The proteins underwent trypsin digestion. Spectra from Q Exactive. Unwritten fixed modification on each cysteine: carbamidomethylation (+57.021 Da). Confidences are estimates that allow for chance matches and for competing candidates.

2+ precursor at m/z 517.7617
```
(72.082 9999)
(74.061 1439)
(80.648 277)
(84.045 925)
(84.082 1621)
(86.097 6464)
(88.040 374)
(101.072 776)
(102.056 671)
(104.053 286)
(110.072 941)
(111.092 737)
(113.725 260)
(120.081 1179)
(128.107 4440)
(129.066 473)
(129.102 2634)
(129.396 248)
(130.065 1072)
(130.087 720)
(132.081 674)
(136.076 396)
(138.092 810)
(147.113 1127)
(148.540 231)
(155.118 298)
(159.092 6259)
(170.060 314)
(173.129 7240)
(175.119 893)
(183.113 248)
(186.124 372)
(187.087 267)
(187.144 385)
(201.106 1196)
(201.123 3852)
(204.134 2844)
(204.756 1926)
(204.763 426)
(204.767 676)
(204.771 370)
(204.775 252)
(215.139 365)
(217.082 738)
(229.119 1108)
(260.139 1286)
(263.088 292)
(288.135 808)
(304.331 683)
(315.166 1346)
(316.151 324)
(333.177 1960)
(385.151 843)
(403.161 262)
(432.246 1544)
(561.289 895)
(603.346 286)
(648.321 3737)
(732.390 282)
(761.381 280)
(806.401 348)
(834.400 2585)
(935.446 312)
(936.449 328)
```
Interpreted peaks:
mz,ion
147.113,y1+
204.134,y2+
333.177,y3+
432.246,y4+
561.289,y5+
648.321,y6+
834.400,y7+
935.446,y8+
201.123,b2+
129.102,y1-H2O+
130.087,y1-NH3+
186.124,y2-H2O+
315.166,y3-H2O+
316.151,y3-NH3+
183.113,b2-H2O+
173.129,a2+
217.082,int(SE)
229.119,int(EV)
260.139,int(TW-CO)
288.135,int(TW)
385.151,int(WSE-H2O)
403.161,int(WSE)
72.082,imm V
74.061,imm T
84.045,imm E-H2O
84.082,imm K-NH3
102.056,imm E
159.092,imm W
936.449,y8+ isotope
Top hit: VTWSEVEGK
Confidence: near certain
Other contenders: -
Modified residues: none
Elemental formula: C46H71N11O16
Monoisotopic mass: 1033.5080 Da
Intensity explained: 67%
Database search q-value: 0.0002
Measured neutral mass: 1033.509 Da